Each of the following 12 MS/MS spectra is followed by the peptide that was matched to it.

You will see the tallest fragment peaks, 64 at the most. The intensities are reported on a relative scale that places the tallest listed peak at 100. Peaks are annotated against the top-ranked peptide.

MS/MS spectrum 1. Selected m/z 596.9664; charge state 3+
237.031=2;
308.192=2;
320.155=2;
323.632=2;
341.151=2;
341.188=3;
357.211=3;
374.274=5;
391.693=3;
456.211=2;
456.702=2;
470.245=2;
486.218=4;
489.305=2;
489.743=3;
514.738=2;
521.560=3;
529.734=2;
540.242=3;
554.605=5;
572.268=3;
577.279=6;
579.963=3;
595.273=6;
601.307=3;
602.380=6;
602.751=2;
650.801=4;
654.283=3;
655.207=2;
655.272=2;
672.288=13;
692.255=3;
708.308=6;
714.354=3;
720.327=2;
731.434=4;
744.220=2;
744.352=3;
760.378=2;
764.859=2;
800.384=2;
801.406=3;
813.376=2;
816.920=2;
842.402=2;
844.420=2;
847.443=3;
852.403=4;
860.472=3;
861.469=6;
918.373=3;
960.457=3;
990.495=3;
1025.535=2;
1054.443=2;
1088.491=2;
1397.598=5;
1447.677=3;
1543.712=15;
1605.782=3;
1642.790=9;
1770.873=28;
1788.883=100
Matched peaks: 341.188 [b3], 357.211 [y6-H2O 2+], 374.274 [y3], 391.693 [b7-H2O 2+], 456.211 [b8-H2O 2+], 456.702 [b8-NH3 2+], 470.245 [b4], 489.305 [y4], 529.734 [b9 2+], 540.242 [b5-NH3], 602.380 [y5], 650.801 [b11 2+], 654.283 [b6-H2O], 655.272 [b6-NH3], 672.288 [b6], 708.308 [b12 2+], 731.434 [y6], 800.384 [b7], 813.376 [b14-NH3 2+], 860.472 [y7], 1397.598 [b12-H2O], 1543.712 [b13], 1642.790 [b14], 1788.883 [prec]
Putative IDs:
1. RPSESDKEEELDKVK [confident]
From protein: A-kinase anchor protein 12 (Akap12, Q9WTQ5)
Species: Mus musculus
Order not fixed by the main ion series: R1-S3, S5-D6

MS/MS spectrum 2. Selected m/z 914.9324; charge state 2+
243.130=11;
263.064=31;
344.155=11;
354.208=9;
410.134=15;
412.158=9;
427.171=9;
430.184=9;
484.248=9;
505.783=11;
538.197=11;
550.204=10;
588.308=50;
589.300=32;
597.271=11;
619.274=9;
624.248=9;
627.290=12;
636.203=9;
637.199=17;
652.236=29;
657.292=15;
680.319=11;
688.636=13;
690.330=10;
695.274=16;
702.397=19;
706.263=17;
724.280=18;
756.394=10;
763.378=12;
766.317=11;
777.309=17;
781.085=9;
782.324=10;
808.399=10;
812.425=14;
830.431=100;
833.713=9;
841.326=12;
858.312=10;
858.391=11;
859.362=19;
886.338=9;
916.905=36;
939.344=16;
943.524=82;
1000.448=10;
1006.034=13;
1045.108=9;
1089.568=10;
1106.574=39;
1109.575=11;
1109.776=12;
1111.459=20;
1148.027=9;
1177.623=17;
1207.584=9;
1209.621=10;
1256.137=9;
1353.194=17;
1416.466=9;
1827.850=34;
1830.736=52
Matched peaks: 344.155 [y3-NH3], 410.134 [b3], 538.197 [b4], 588.308 [y6], 652.236 [b5], 706.263 [b6-NH3], 812.425 [y8-H2O], 830.431 [y8], 886.338 [b7], 943.524 [y9], 1089.568 [y10-NH3], 1106.574 [y10], 1111.459 [b9-NH3], 1177.623 [y11]
Putative IDs:
1. M(+15.99)DFQNAYIELGGLGER [probable]
From protein: Sodium/potassium-transporting ATPase subunit alpha-4 (Atp1a4, Q9WV27)
Species: Mus musculus
Order not fixed by the main ion series: M1-F3, E9-L10, G11-R16

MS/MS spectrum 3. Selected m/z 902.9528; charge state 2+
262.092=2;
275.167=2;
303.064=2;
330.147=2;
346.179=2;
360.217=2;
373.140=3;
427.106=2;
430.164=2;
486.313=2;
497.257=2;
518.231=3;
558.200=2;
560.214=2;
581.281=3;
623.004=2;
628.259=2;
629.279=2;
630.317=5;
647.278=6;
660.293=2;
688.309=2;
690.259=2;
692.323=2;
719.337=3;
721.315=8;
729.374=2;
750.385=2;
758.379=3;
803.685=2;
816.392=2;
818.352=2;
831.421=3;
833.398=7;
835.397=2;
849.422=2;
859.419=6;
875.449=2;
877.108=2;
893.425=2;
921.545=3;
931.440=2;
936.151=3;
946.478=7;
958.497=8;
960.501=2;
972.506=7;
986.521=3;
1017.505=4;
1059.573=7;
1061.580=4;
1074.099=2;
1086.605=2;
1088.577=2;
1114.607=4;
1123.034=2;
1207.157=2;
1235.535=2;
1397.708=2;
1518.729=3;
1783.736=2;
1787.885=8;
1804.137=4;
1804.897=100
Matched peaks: 518.231 [b4], 647.278 [b5], 729.374 [b12 2+], 833.398 [y7], 859.419 [b7], 946.478 [y8], 972.506 [b8], 1059.573 [y9], 1804.897 [prec]
Putative IDs:
1. KMEEEVLLLEDQNSK [probable]
From protein: Myosin-10 (Myh10, Q61879)
Species: Mus musculus
Order not fixed by the main ion series: K1-E4, L9-Q12, N13-K15

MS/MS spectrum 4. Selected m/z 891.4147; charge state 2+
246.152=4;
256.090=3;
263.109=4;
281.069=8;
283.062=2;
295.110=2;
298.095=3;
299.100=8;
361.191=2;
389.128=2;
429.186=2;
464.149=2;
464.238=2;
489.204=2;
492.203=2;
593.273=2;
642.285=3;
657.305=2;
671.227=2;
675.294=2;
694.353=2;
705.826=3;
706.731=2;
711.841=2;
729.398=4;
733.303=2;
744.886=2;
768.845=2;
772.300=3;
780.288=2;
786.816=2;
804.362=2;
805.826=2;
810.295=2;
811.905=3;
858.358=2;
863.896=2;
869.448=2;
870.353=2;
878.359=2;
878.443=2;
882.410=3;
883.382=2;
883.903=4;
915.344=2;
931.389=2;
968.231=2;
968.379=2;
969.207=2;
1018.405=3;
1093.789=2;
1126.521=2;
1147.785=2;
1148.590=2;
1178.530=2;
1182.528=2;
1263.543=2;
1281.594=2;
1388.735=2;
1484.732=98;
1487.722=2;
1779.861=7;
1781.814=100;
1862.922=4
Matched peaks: 246.152 [y2], 298.095 [b2], 492.203 [b4], 694.353 [y12 2+], 729.398 [y6], 768.845 [b13 2+], 804.362 [b14 2+], 882.410 [prec-H2O 2+], 1263.543 [b11], 1484.732 [y13], 1781.814 [prec]
Putative IDs:
1. C(+57.02)HPPLC(+57.02)SNSPIC(+57.02)IAR [confident]
From protein: Armadillo repeat-containing protein 12 (Armc12, Q80X86)
Species: Mus musculus
Order not fixed by the main ion series: C1-H2, L5-S9, P10-I11, C12-I13

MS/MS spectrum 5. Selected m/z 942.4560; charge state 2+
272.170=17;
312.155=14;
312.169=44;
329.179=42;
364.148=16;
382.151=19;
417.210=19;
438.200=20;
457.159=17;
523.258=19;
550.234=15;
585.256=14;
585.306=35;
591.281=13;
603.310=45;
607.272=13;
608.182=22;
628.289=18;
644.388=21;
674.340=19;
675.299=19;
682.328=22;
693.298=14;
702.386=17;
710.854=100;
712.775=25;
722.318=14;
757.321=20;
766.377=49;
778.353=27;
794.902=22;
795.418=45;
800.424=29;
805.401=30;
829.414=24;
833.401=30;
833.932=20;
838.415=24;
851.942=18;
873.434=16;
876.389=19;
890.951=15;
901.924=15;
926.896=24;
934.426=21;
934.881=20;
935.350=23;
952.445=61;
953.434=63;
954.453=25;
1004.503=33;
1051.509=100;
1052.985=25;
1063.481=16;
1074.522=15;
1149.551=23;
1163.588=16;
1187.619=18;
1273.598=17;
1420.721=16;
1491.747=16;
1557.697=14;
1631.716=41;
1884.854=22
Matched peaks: 312.155 [b3-NH3], 329.179 [b3], 364.148 [internal TFD], 585.306 [y5-H2O], 591.281 [b5], 603.310 [y5], 766.377 [y6], 778.353 [y13 2+], 833.401 [b7], 934.426 [y8-H2O], 952.445 [y8], 1051.509 [y9]
Putative IDs:
1. NITFDELVDAYQEQAK [probable]
From protein: Methionine synthase (Mtr, A6H5Y3)
Species: Mus musculus
Order not fixed by the main ion series: N1-T3, F4-D5, E6-L7, D9-A10, Q12-K16

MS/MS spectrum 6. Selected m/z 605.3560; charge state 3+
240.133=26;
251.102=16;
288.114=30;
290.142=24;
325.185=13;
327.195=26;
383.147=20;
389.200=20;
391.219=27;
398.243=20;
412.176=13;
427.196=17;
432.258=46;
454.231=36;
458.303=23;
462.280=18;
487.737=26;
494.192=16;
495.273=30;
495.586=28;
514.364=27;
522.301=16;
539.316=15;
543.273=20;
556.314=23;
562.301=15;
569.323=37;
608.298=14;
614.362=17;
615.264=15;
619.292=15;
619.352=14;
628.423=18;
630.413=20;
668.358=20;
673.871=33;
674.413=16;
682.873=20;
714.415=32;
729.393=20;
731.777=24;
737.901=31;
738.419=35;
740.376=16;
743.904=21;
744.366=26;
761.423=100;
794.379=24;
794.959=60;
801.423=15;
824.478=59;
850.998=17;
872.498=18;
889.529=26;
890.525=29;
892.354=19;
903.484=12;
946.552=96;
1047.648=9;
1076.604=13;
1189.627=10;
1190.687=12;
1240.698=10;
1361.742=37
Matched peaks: 514.364 [y4], 674.413 [y5], 729.393 [y14-NH3 2+], 737.901 [y14 2+], 761.423 [y6], 850.998 [y16 2+], 872.498 [y7-NH3], 889.529 [y7], 890.525 [y7 isotope], 946.552 [y8], 1361.742 [y13]
Putative IDs:
1. LLLIGDSGVGKSC(+57.02)LLLR [confident]
Order not fixed by the main ion series: G5-V9, L14-R17

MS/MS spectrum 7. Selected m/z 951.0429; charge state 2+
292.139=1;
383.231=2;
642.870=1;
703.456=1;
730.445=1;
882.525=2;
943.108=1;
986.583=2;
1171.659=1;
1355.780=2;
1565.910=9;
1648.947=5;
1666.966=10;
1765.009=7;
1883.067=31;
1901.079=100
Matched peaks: 642.870 [y11 2+], 882.525 [y16 2+], 986.583 [y8], 1171.659 [y10], 1355.780 [y12], 1565.910 [y14], 1648.947 [y15-H2O], 1666.966 [y15], 1901.079 [prec]
Putative IDs:
1. HPTPLALGQFHTVTLLR [probable]
From protein: Basement membrane-specific heparan sulfate proteoglycan core protein (Hspg2, Q05793)
Species: Mus musculus
Order not fixed by the main ion series: P4-L5, G8-Q9, F10-R17

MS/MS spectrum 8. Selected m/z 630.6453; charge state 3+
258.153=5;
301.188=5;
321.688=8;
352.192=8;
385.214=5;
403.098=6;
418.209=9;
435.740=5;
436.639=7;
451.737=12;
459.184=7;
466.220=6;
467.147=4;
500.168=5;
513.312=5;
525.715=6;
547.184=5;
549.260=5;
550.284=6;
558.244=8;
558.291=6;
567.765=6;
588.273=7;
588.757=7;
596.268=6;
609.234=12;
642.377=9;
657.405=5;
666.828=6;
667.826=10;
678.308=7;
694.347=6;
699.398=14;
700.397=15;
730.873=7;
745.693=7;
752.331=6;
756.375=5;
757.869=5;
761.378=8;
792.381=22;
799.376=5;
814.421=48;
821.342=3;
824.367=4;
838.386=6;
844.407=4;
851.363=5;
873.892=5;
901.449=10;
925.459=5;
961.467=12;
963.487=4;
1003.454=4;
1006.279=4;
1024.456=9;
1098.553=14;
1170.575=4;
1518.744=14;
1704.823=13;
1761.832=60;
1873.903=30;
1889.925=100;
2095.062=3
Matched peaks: 321.688 [y5 2+], 558.244 [internal WYAH], 558.291 [b4], 596.268 [b9 2+], 642.377 [y5], 666.828 [y11 2+], 699.398 [y6], 792.381 [b6], 814.421 [y7], 844.407 [y13-NH3 2+], 1098.553 [y9], 1518.744 [y12], 1704.823 [y13], 1761.832 [y14], 1889.925 [prec]
Putative IDs:
1. KGWWYAHFDGPWIAR [confident]
From protein: Unconventional myosin-VI (Myo6, Q64331)
Species: Mus musculus
Order not fixed by the main ion series: Y5-A6, H7-F8, P11-R15

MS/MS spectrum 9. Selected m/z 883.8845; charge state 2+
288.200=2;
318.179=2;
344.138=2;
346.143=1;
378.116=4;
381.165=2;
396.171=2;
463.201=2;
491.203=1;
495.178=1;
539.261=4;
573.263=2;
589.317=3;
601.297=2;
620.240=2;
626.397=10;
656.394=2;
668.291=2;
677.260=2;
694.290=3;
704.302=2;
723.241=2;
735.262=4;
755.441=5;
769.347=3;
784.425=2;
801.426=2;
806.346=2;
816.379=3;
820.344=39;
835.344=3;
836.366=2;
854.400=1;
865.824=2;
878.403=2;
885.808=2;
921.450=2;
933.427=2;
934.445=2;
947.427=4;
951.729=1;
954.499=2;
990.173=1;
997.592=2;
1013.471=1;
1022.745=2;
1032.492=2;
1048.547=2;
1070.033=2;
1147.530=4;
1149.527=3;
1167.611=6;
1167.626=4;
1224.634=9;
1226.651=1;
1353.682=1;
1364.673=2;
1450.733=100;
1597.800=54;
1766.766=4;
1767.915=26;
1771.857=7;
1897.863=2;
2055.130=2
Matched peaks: 378.116 [b3], 463.201 [a4], 491.203 [b4], 495.178 [y3], 620.240 [b5], 735.262 [b6], 820.344 [y6], 933.427 [y7], 947.427 [b8], 1032.492 [y8], 1147.530 [y9], 1766.766 [prec]
Putative IDs:
1. MMDLEDVIPLDC(+57.02)C(+57.02)R [confident]
From protein: Ubiquitin carboxyl-terminal hydrolase 47 (Usp47, Q8BY87)
Species: Mus musculus
Order not fixed by the main ion series: M1-D3, P9-D11, C12-R14

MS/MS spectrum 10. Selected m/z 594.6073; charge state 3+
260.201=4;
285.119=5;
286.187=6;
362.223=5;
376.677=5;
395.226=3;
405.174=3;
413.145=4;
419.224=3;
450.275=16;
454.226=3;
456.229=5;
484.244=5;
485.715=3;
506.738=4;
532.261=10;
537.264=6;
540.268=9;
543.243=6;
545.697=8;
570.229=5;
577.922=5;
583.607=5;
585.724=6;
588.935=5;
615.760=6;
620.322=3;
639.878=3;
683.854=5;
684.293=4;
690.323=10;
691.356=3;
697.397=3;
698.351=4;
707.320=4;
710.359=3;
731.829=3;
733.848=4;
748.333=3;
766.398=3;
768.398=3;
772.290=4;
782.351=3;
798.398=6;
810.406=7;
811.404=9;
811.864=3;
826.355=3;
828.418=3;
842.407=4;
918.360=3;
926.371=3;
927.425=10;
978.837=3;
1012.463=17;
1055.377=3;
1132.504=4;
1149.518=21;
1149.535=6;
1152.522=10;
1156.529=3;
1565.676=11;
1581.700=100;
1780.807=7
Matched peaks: 286.187 [y2-NH3], 376.677 [b7-H2O 2+], 450.275 [y3], 454.226 [y8-H2O 2+], 506.738 [y9 2+], 588.935 [prec-NH3 3+], 690.323 [y12 2+], 691.356 [y6-H2O], 782.351 [y14-H2O 2+], 810.406 [y7], 1012.463 [y9], 1132.504 [y10-NH3], 1149.535 [y10], 1581.700 [y14]
Putative IDs:
1. SLSDMVHSDTSGDFRK [probable]
From protein: Annexin A13 (Anxa13, Q99JG3)
Species: Mus musculus
Order not fixed by the main ion series: S1-L2, S3-D4, M5-V6, S8-D9, T10-D13, F14-K16

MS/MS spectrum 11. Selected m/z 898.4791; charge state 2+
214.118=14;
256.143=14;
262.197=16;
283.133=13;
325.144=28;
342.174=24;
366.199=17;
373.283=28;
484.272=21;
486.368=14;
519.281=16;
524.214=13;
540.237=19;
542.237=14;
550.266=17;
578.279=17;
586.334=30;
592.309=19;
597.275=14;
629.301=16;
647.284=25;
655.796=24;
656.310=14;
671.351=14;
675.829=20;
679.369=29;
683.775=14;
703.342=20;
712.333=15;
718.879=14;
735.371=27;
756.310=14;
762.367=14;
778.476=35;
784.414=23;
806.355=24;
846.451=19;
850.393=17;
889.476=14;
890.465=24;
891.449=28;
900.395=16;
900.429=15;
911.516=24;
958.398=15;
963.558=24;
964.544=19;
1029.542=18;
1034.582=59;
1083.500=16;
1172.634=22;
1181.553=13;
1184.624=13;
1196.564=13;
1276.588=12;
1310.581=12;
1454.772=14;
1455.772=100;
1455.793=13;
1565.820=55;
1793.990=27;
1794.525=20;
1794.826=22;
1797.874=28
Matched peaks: 214.118 [b2], 325.144 [b3-NH3], 342.174 [b3], 373.283 [y3], 486.368 [y4], 519.281 [internal YEIL], 586.334 [y10 2+], 647.284 [b11-NH3 2+], 655.796 [b11 2+], 679.369 [y11 2+], 703.342 [b12-H2O 2+], 712.333 [b12 2+], 718.879 [y12-H2O 2+], 762.367 [b6], 778.476 [y6], 889.476 [prec-H2O 2+], 963.558 [y8], 1034.582 [y9], 1181.553 [b10], 1310.581 [b11], 1454.772 [y12], 1565.820 [y13-NH3]
Putative IDs:
1. NVQPWHAGQYEILLK [confident]
From protein: Myosin light chain kinase, smooth muscle (Mylk, Q6PDN3)
Species: Mus musculus
Order not fixed by the main ion series: N1-V2, G8-Q9, L13-K15

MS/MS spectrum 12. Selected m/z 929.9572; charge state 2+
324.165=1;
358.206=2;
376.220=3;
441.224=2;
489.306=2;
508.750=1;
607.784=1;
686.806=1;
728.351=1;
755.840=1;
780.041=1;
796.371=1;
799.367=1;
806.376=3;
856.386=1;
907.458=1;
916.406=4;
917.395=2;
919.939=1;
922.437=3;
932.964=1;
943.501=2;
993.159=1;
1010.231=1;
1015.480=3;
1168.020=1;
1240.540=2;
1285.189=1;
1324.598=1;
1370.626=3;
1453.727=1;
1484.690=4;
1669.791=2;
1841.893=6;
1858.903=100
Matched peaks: 358.206 [y3-H2O], 376.220 [y3], 489.306 [y4], 806.376 [b13 2+], 916.406 [b7], 943.501 [y8], 1015.480 [b8], 1370.626 [b11], 1858.903 [prec]
Putative IDs:
1. RHC(+57.02)SLFDVSHMLQTK [probable]
From protein: Aminomethyltransferase, mitochondrial (Amt, Q8CFA2)
Species: Mus musculus
Order not fixed by the main ion series: R1-D7, S9-M11, T14-K15

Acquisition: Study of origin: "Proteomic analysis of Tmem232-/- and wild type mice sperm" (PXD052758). The sample comes from Mus musculus. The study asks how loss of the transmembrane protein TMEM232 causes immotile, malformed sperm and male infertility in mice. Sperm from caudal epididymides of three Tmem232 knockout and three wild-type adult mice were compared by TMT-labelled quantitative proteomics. Digestion protease: trypsin. The instrument in this experiment was timsTOF Pro. Fragment m/z values are singly charged equivalents where a charge could be assigned, and as recorded otherwise.